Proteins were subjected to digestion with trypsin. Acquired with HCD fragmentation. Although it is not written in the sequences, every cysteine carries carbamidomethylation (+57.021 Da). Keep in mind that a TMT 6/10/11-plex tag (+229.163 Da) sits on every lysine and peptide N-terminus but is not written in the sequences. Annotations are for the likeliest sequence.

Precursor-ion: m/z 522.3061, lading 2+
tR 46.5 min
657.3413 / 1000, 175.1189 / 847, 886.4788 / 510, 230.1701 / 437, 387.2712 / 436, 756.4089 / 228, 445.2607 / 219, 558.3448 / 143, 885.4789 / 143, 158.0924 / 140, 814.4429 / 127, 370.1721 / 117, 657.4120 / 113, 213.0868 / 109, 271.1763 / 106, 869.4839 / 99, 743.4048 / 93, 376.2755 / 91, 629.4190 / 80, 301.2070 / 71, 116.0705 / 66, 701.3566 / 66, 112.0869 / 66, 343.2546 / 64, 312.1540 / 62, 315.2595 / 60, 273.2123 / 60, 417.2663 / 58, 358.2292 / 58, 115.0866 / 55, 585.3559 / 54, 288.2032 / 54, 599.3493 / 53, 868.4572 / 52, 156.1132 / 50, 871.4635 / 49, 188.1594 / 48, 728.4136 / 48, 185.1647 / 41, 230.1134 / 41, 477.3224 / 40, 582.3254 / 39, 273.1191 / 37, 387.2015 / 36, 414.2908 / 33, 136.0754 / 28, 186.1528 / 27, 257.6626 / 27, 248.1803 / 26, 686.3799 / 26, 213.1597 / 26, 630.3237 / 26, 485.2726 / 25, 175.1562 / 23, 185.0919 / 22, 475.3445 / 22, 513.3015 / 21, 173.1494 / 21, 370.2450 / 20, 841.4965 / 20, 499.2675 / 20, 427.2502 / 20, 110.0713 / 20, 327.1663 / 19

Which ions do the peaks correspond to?
R-NH3 immonium 112.0869
y1-NH3 158.0924
y1 175.1189
internal SP 185.0919
internal VL-CO 185.1647
internal PD 213.0868
internal VL 213.1597
intact tag 230.1701
y2-NH3 271.1763
a1 273.2123
y2 288.2032
b1 301.2070
internal PDV 312.1540
b2 358.2292
y3-NH3 370.2450
y3 387.2712
a3 417.2663
b3-H2O 427.2502
b3 445.2607
y4-NH3 485.2726
parent-H2O^2+ 513.3015
y5-NH3 582.3254
y5 599.3493
b5 657.3413
y6 686.3799
a6 728.4136
y7 743.4048
b6 756.4089

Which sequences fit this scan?
AGSPDVLR (confidence 0.99)

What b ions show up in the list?
b1, b2, b3, b5 and b6.